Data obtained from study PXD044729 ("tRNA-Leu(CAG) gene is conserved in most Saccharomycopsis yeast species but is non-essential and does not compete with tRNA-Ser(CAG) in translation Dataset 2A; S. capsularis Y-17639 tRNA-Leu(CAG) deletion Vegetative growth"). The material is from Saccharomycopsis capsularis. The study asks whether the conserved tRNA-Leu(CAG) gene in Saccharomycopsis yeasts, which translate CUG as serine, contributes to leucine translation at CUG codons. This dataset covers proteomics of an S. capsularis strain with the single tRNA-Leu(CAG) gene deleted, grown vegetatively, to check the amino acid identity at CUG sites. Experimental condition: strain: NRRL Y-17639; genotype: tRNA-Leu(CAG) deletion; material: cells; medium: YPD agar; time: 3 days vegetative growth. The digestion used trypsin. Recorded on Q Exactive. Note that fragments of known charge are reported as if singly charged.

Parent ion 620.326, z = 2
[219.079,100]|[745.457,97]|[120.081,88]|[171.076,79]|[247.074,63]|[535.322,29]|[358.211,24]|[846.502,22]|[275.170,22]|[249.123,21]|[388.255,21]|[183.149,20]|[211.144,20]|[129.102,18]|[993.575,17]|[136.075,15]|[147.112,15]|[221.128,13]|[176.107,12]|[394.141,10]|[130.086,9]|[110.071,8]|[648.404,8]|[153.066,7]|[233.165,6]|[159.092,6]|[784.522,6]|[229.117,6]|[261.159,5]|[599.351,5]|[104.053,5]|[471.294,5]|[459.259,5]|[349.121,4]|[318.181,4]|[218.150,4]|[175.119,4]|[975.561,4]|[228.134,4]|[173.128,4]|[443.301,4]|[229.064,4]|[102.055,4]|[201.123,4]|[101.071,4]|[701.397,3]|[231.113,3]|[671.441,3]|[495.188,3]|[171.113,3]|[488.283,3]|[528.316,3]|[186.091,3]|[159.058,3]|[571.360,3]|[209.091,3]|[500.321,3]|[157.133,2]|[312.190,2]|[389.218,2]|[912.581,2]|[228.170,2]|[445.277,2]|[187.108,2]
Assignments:
147.112	y1
218.150	y2
275.170	y3
388.255	y4
535.322	y5
648.404	y6
745.457	y7
846.502	y8
993.575	y9
247.074	b2
394.141	b3
495.188	b4
129.102	y1-H2O
130.086	y1-NH3
201.123	y2-NH3
975.561	y9-H2O
488.283	y9-H2O^2+
229.064	b2-H2O
219.079	a2
171.113	internal-LG
183.149	internal-PI-CO
211.144	internal-PI
221.128	internal-FT-CO
231.113	internal-FT-H2O
233.165	internal-IF-CO
249.123	internal-FT
261.159	internal-IF
312.190	internal-TPI
318.181	internal-FLG
358.211	internal-PIF
389.218	internal-FLGA
459.259	internal-FTPI
471.294	internal-PIFL
528.316	internal-PIFLG
599.351	internal-PIFLGA
104.053	imm M
120.081	imm F
Call: DMFTPIFLGAK
Confidence: 0.99
Modifications: none | Bond coverage: 9 of 10 | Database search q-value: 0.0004 | Precursor neutral mass: 1238.637 Da | Order not fixed by the main ion series: D1-M2